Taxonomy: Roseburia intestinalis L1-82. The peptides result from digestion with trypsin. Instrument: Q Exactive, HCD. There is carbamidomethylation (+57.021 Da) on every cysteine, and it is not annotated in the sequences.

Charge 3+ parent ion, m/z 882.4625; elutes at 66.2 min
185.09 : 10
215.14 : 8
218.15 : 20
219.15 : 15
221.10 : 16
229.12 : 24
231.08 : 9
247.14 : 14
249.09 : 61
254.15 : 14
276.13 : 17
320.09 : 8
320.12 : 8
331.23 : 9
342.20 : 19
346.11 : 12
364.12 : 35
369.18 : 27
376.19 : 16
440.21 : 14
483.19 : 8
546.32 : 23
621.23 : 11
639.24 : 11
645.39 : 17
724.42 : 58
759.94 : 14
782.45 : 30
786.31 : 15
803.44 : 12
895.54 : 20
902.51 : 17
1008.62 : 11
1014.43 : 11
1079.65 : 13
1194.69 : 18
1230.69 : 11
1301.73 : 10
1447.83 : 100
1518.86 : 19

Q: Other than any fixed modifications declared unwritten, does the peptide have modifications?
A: Yes, record oxidation on M1.

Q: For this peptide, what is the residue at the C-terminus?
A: Lysine, symbol K.

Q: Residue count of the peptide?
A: Residue count: 25.

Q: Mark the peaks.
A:
ion	m/z
b2-CH4SO+	185.09
y2+	218.15
internal FV-CO	219.15
a2+	221.10
internal VE	229.12
b2-H2O+	231.08
internal FV	247.14
b2+	249.09
internal PGV	254.15
internal FGA	276.13
internal DFG	320.12
y3+	331.23
internal VEL	342.20
b3-H2O+	346.11
b3+	364.12
internal PGVD	369.18
internal FVE	376.19
internal PGVDA	440.21
y5+	546.32
b6-H2O+	621.23
b6+	639.24
y6+	645.39
y14++	724.42
y15++	759.94
y7+	782.45
b7+	786.31
y8+	895.54
y9+	1008.62
b9+	1014.43
y10+	1079.65
y11+	1194.69
y14+	1447.83
y15+	1518.86

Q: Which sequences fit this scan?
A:
1. M(+15.99)TDFGAFVELAPGVDALLHVSQIAK 99%

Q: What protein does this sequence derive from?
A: 30S ribosomal protein S1 (rps1, C7GDH9), residues 287 to 311.

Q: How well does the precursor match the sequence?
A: Taking 882.4596 as the calculated m/z, the error equals +3.2 ppm.

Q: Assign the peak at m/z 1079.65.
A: The peak at m/z 1079.65 is assigned to y10+, which represents the last 10 residues (ALLHVSQIAK), charge 1+.